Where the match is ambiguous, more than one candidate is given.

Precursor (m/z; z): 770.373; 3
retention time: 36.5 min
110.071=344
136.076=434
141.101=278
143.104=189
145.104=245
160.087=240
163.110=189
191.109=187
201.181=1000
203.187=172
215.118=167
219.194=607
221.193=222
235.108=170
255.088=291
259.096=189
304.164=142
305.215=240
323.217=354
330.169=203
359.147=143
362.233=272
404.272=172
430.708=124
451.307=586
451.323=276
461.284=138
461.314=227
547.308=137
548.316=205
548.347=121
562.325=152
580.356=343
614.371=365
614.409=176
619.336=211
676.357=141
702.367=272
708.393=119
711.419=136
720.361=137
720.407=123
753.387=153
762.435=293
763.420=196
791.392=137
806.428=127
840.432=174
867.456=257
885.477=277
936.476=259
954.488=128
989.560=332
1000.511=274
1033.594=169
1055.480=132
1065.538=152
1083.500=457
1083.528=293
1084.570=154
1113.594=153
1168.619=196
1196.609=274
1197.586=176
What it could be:
1. [iTRAQ8plex]-GVSVDINSFDMEMEK[iTRAQ8plex] (99%)
Modified residues: an iTRAQ 8-plex tag on the N-terminus and an iTRAQ 8-plex tag on K15
Molecular formula: C85[13C]14H161N23[15N]2O33S2
Theoretical neutral mass: 2308.1540 Da
Intensity explained: 17%
Cleavages seen: 9 of 14
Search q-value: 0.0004
Measured neutral mass: 2308.097 Da
Labelled peaks: 451.323 = y_1 | 580.356 = y_2 | 711.419 = y_3 | 840.432 = y_4 | 362.233 = b_1 | 461.314 = b_2 | 548.347 = b_3 | 762.435 = b_5 | 989.560 = b_7 | 954.488 = y_5-NH3 | 305.215 = cleaved tag

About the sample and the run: Sample: Arachis hypogaea. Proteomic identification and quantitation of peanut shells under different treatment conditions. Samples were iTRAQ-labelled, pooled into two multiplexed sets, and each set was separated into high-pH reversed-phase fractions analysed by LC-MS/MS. Recorded for this sample: run type: fraction series; material: shell; extract: high-pH reversed-phase peptide fraction; itraq channels: mixed treatment conditions. Proteins were proteolysed with trypsin. The mass spectrometer used for acquisition was TripleTOF 5600.